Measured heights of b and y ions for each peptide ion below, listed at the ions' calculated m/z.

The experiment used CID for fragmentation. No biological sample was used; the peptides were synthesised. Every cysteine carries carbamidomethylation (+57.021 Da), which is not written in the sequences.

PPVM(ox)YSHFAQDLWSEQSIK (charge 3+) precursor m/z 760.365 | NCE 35
260.197 : 2% y(2)
294.181 : 3% b(3)
302.669 : 1% y(5)^2
347.229 : 7% y(3)
414.689 : 17% b(7)^2
439.224 : 2% y(7)^2
441.217 : 2% b(4)
475.287 : 8% y(4)
488.223 : 25% b(8)^2
495.766 : 1% y(8)^2
523.742 : 41% b(9)^2
553.280 : 2% y(9)^2
587.771 : 25% b(10)^2
604.280 : 15% b(5)
617.309 : 5% y(10)^2
645.285 : 100% b(11)^2
652.828 : 3% y(11)^2
691.362 : 54% y(6)
701.827 : 64% b(12)^2
726.362 : 11% y(12)^2
794.891 : 21% y(13)^2
828.371 : 36% b(7)
838.407 : 12% y(14)^2
877.441 : 92% y(7)
902.904 : 5% b(15)^2
919.939 : 3% y(15)^2
966.933 : 11% b(16)^2
975.439 : 5% b(8)
990.525 : 32% y(8)
993.457 : 8% y(16)^2
1010.449 : 25% b(17)^2
1046.476 : 9% b(9)
1066.991 : 8% b(18)^2
1091.517 : 7% y(18)^2
1105.552 : 31% y(9)
1174.535 : 4% b(10)
1233.611 : 21% y(10)
1289.562 : 3% b(11)
1304.648 : 11% y(11)
1451.717 : 2% y(12)

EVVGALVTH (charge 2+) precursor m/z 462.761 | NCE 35
156.077 : 6% y(1)
229.118 : 17% b(2)
257.124 : 21% y(2)
299.171 : 1% y(6)^2
328.187 : 7% b(3)
348.706 : 100% y(7)^2
356.193 : 55% y(3)
385.208 : 2% b(4)
398.240 : 1% y(8)^2
456.245 : 2% b(5)
469.277 : 83% y(4)
540.314 : 15% y(5)
569.329 : 3% b(6)
597.336 : 75% y(6)
668.398 : 2% b(7)
696.404 : 40% y(7)

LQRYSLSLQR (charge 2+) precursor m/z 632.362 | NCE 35
242.150 : 31% b(2)
303.178 : 7% y(2)
381.219 : 10% b(6)^2
398.251 : 31% b(3)
416.262 : 17% y(3)
433.740 : 5% y(7)^2
481.277 : 5% b(8)^2
503.294 : 43% y(4)
511.791 : 29% y(8)^2
545.306 : 5% b(9)^2
561.314 : 10% b(4)
575.820 : 17% y(9)^2
616.378 : 26% y(5)
648.346 : 10% b(5)
703.410 : 50% y(6)
761.430 : 29% b(6)
848.462 : 33% b(7)
866.473 : 100% y(7)
961.547 : 43% b(8)
1022.574 : 5% y(8)
1089.605 : 76% b(9)

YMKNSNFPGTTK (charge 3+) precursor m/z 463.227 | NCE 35
252.145 : 26% y(5)^2
295.111 : 9% b(2)
325.679 : 6% y(6)^2
349.208 : 2% y(3)
369.666 : 10% b(6)^2
406.230 : 12% y(4)
426.217 : 13% y(8)^2
443.200 : 37% b(7)^2
483.238 : 3% y(9)^2
503.282 : 100% y(5)
547.285 : 43% y(10)^2
612.806 : 25% y(11)^2
621.285 : 2% b(11)^2
650.351 : 15% y(6)
738.324 : 11% b(6)
885.392 : 9% b(7)

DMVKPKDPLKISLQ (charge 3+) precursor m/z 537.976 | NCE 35
247.075 : 13% b(2)
260.160 : 10% y(2)
346.143 : 5% b(3)
347.193 : 2% y(3)
350.197 : 2% b(6)^2
399.758 : 62% y(7)^2
407.710 : 51% b(7)^2
456.236 : 8% b(8)^2
457.271 : 8% y(8)^2
460.277 : 4% y(4)
474.238 : 8% b(4)
512.778 : 3% b(9)^2
521.319 : 4% y(9)^2
569.845 : 4% y(10)^2
571.291 : 4% b(5)
576.826 : 3% b(10)^2
588.372 : 21% y(5)
633.368 : 13% b(11)^2
676.884 : 8% b(12)^2
683.427 : 56% y(12)^2
699.386 : 16% b(6)
701.456 : 14% y(6)
733.426 : 100% b(13)^2
798.508 : 43% y(7)
814.413 : 35% b(7)
911.466 : 6% b(8)
913.535 : 2% y(8)
1138.683 : 1% y(10)

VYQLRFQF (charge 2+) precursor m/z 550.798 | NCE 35
166.086 : 6% y(1)
263.139 : 27% b(2)
294.145 : 4% y(2)
391.198 : 26% b(3)
404.229 : 3% b(6)^2
419.732 : 19% y(6)^2
441.213 : 19% y(3)
468.259 : 100% b(7)^2
501.264 : 15% y(7)^2
504.282 : 10% b(4)
597.314 : 27% y(4)
660.383 : 39% b(5)
710.398 : 44% y(5)
807.451 : 14% b(6)
838.457 : 70% y(6)
935.510 : 28% b(7)
1001.520 : 3% y(7)

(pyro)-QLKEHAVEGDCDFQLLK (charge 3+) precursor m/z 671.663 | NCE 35
225.123 : 3% b(2)
260.197 : 23% y(2)
310.164 : 23% b(5)^2
324.708 : 4% y(5)^2
345.682 : 24% b(6)^2
353.218 : 6% b(3)
373.281 : 27% y(3)
382.221 : 3% y(6)^2
395.216 : 25% b(7)^2
459.738 : 49% b(8)^2
462.236 : 24% y(7)^2
482.261 : 8% b(4)
488.248 : 20% b(9)^2
501.340 : 21% y(4)
519.750 : 3% y(8)^2
545.762 : 82% b(10)^2
548.261 : 10% y(9)^2
612.782 : 32% y(10)^2
619.320 : 100% b(5)
625.777 : 9% b(11)^2
648.408 : 51% y(5)
662.316 : 36% y(11)^2
683.291 : 32% b(12)^2
690.357 : 57% b(6)
697.835 : 5% y(12)^2
756.825 : 13% b(13)^2
763.435 : 52% y(6)
766.364 : 18% y(13)^2
789.425 : 77% b(7)
820.854 : 46% b(14)^2
830.885 : 7% y(14)^2
877.396 : 64% b(15)^2
894.933 : 3% y(15)^2
918.468 : 30% b(8)
923.466 : 59% y(7)
933.938 : 50% b(16)^2
951.475 : 2% y(16)^2
975.489 : 8% b(9)
1038.492 : 19% y(8)
1090.516 : 13% b(10)
1095.514 : 68% y(9)
1224.557 : 39% y(10)
1323.625 : 4% y(11)
1365.574 : 1% b(12)
1394.662 : 2% y(12)

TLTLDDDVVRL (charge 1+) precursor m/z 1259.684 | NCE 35
387.271 : 3% y(3)
486.340 : 49% y(4)
544.298 : 2% b(5)
601.367 : 75% y(5)
659.325 : 3% b(6)
716.394 : 100% y(6)
774.352 : 3% b(7)
831.421 : 9% y(7)
873.420 : 6% b(8)
944.505 : 6% y(8)
972.488 : 2% b(9)
1045.552 : 12% y(9)
1128.589 : 51% b(10)
1158.636 : 3% y(10)

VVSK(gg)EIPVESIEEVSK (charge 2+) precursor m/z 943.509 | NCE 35
333.213 : 1% y(3)
462.256 : 2% y(4)
510.266 : 1% y(9)^2
528.314 : 3% b(4)
591.298 : 3% y(5)
657.357 : 9% b(5)
704.383 : 2% y(6)
770.441 : 49% b(6)
791.415 : 6% y(7)
800.925 : 4% y(13)^2
844.441 : 33% y(14)^2
867.493 : 1% b(7)
893.975 : 2% y(15)^2
920.457 : 5% y(8)
966.562 : 3% b(8)
1019.526 : 2% y(9)
1095.604 : 3% b(9)
1116.578 : 100% y(10)
1229.662 : 19% y(11)
1295.721 : 2% b(11)
1358.705 : 11% y(12)
1424.763 : 2% b(12)
1553.806 : 1% b(13)
1652.874 : 3% b(14)